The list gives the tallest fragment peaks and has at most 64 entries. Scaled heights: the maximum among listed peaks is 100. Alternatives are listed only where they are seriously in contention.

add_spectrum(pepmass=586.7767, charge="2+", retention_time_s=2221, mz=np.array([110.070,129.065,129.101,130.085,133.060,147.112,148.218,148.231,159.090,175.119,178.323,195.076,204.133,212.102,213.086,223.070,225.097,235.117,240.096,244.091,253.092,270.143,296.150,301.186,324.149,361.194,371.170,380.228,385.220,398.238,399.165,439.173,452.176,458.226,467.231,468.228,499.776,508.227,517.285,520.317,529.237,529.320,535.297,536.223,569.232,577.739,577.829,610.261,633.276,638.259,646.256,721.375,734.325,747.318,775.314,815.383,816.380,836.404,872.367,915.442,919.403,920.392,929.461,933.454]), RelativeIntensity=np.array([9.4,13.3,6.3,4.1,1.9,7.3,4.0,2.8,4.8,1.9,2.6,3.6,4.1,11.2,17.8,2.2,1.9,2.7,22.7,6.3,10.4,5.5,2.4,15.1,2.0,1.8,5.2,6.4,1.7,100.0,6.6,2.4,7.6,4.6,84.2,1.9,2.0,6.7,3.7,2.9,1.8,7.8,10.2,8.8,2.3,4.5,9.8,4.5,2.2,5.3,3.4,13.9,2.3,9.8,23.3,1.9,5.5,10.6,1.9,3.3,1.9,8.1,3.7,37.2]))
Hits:
1. [Gln->pyro-Glu]-QQPDWHPPGK (99%)
Formula: C54H73N15O15
Share of listed intensity explained: 77%
Backbone bonds with an ion: 8 of 9
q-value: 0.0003
Measured neutral mass: 1171.539 Da
Order taken from the database: Q1-Q2
Fragment ions: y4 398.24; y8^2 467.23; y8 933.45; b6 775.31; b2 240.10; int. PD 213.09; y3 301.19; y6 721.38; a2 212.10; y7 836.40; y5 535.30; a6 747.32; Imm-H 110.07; int. PDWH 536.22; b4 452.18; y1 147.11; int. PDW 399.17; y4-H2O 380.23; y1-H2O 129.10; b5 638.26; Imm-W 159.09; y8-H2O^2 458.23; a5 610.26; y2 204.13; y1-NH3 130.09; y8-H2O 915.44; int. HP 235.12; int. DWH 439.17; b2-NH3 223.07; int. PDWHP 633.28; b7 872.37; y6^2 361.19

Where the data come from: Species in the dataset: Yarrowia lipolytica and Rhodotorula toruloides. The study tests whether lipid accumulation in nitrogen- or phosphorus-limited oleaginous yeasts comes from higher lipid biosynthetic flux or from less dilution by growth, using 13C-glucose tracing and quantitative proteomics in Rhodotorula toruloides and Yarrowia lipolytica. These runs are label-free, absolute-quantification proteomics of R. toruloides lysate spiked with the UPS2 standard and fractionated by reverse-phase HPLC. The sample: strain: IFO0880; material: cells; method: label-free data-dependent acquisition, Orbitrap Fusion Lumos. Digest: trypsin. Ions fragmented via HCD.